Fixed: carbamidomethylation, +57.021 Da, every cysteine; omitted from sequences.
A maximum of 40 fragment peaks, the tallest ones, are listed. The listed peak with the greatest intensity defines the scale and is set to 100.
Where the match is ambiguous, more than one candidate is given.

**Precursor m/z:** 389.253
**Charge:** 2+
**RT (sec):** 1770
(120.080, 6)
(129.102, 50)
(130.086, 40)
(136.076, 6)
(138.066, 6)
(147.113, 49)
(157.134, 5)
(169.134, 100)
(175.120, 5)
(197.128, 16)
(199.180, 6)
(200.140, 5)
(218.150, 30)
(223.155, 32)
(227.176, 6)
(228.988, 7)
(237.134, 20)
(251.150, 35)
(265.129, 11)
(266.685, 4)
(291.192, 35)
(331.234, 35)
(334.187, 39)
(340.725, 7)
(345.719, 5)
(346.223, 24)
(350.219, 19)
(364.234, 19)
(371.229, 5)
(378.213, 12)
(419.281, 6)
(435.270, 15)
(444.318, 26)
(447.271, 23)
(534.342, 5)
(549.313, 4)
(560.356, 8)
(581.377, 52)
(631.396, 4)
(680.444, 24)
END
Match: PVHILAK (confidence 0.99)
Formula: C37H64N10O8
Calculated mass: 776.4909 Da
Intensity explained: 86%
Bond coverage: 6 of 6
Measured neutral mass: 776.491 Da
Termini: one end was not made by the enzyme
Peak assignments:
y1-H2O 129.10
y1-NH3 130.09
y1 147.11
a2 169.13
b2 197.13
int. IL-CO 199.18
y2-H2O 200.14
y2 218.15
int. HI-CO 223.16
int. IL 227.18
int. VH 237.13
int. HI 251.15
y5²⁺ 291.19
y3 331.23
b3 334.19
y6²⁺ 340.73
int. VHI 350.22
int. HIL 364.23
int. HILA 435.27
y4 444.32
b4 447.27
b5 560.36
y5 581.38
b6 631.40
y6 680.44

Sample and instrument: Experimental condition: organism: Metallosphaera javensis; material: whole cells; treatment: none (host monoculture). The proteins underwent trypsin digestion. Instrument and fragmentation method: Orbitrap Exploris 480, HCD.